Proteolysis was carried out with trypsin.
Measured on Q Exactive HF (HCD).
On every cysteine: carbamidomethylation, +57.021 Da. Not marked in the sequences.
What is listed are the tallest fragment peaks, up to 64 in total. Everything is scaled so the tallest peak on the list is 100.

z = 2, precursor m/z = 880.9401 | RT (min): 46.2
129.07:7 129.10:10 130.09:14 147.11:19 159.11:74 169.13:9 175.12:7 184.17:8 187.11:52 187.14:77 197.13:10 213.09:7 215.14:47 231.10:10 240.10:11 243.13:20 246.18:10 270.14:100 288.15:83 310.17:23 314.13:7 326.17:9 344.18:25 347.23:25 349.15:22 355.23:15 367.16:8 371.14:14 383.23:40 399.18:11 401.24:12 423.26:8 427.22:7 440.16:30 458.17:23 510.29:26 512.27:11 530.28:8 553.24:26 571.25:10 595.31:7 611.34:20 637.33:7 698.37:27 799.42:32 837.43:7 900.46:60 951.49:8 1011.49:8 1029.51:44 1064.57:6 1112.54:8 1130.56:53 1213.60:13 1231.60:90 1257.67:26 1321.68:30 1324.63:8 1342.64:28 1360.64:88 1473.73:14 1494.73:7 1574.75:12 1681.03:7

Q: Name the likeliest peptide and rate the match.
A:
1) SVTIETTETTSTYTVK (almost certain)

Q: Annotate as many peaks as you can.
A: b3-18 270.14, y11 1231.60, y12 1360.64, b3 288.15, int. TI-28 187.14, a2 159.11, y8 900.46, y10 1130.56, b2 187.11, int. TI 215.14, y9 1029.51, b4-18 383.23, y7 799.42, y12-18 1342.64, y6 698.37, y4 510.29, y3 347.23, int. TIE 344.18, int. IE 243.13, y5 611.34, y1 147.11, y1-17 130.09, y13 1473.73, b4 401.24, b5-18 512.27, y1-18 129.10, y2 246.18, int. TI-18 197.13, int. ET 231.10, int. TIE-18 326.17, y9-18 1011.49, y10-18 1112.54, b5 530.28, y15^2 837.43, int. ET-18 213.09

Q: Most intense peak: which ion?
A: The ion b3-18 accounts for m/z 270.14: the first 3 residues (SVT), charge 1+ after loss of water.

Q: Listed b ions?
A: b2, b3, b4 and b5.